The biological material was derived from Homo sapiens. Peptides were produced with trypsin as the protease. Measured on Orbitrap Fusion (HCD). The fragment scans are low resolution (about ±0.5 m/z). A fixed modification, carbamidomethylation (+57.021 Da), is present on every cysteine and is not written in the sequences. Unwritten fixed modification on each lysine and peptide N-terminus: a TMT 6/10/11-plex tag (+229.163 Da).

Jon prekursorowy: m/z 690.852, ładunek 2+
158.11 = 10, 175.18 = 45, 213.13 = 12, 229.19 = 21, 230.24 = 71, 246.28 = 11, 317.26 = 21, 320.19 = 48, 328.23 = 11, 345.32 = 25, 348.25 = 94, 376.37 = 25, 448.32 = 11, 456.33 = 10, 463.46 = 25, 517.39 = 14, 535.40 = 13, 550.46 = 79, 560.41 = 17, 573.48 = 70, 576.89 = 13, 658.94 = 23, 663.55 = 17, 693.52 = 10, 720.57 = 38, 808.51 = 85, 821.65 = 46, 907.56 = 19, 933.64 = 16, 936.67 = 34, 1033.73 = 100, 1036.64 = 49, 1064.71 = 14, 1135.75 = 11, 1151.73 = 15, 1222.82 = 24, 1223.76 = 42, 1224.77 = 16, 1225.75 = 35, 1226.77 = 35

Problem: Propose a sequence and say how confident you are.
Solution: {"SMSSADVEVAR": 0.99}

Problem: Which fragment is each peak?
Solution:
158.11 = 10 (y_1-NH3), 175.18 = 45 (y_1), 213.13 = 12 (?), 229.19 = 21 (y_2-NH3), 230.24 = 71 (?), 246.28 = 11 (y_2), 317.26 = 21 (b_1), 320.19 = 48 (?), 328.23 = 11 (y_3-NH3), 345.32 = 25 (y_3), 348.25 = 94 (?), 376.37 = 25 (?), 448.32 = 11 (b_2), 456.33 = 10 (y_4-H2O), 463.46 = 25 (?), 517.39 = 14 (b_3-H2O), 535.40 = 13 (b_3), 550.46 = 79 (?), 560.41 = 17 (?), 573.48 = 70 (y_5), 576.89 = 13 (?), 658.94 = 23 (?), 663.55 = 17 (?), 693.52 = 10 (b_5), 720.57 = 38 (?), 808.51 = 85 (b_6), 821.65 = 46 (?), 907.56 = 19 (b_7), 933.64 = 16 (y_9), 936.67 = 34 (?), 1033.73 = 100 (?), 1036.64 = 49 (b_8), 1064.71 = 14 (y_10), 1135.75 = 11 (b_9), 1151.73 = 15 (?), 1222.82 = 24 (?), 1223.76 = 42 (?), 1224.77 = 16 (?), 1225.75 = 35 (?), 1226.77 = 35 (?)

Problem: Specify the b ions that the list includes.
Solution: b1, b2, b3, b5, b6, b7, b8 and b9.